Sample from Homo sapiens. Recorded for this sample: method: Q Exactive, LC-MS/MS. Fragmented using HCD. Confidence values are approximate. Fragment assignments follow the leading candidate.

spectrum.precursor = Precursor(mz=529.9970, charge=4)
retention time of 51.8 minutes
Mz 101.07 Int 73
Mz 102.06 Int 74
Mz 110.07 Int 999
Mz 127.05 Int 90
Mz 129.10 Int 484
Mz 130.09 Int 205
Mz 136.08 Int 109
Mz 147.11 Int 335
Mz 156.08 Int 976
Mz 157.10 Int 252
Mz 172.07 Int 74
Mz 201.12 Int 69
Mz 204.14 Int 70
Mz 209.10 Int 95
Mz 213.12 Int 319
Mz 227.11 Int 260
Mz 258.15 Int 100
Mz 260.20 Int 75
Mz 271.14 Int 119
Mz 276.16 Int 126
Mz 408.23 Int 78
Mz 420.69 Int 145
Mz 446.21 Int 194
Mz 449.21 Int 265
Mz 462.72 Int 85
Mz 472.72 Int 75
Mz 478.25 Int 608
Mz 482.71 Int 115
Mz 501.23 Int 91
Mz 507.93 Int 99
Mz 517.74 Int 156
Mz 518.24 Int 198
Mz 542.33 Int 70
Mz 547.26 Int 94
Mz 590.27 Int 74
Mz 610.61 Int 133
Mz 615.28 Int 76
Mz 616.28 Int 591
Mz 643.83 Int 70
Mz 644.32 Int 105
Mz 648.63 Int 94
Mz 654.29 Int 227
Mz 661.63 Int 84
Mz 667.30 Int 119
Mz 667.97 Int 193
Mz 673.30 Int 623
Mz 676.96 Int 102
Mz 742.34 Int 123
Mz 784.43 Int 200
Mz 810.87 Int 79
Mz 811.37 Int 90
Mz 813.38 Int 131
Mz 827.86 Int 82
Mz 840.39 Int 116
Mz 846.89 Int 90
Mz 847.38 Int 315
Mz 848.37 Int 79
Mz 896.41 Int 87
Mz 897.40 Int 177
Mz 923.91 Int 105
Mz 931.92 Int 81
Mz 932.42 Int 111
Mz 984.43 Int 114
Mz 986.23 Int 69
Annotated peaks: 156.08 -> y1, 227.11 -> y2, 501.23 -> y4, 615.28 -> y5, 840.39 -> y7, 420.69 -> y7++, 897.40 -> y8, 449.21 -> y8++, 517.74 -> y9++, 923.91 -> y16++, 616.28 -> y16+++, 654.29 -> y17+++, 673.30 -> y18+++, 157.10 -> b2, 271.14 -> b3, 209.10 -> y2-H2O, 129.10 -> a2, 172.07 -> GN internal, 101.07 -> imm. Q, 110.07 -> imm. H, 518.24 -> y9++ iso1
Best hit: VGNPLDRDTDHGPQNHHAH
Probability correct: 99%
Close rivals: none
Modifications: none; Formula: C87H129N33O30; Matched intensity: 52%; Organism: Homo sapiens; Precursor neutral mass: 2115.959 Da; Order taken from the database: P4-D10, P13-Q14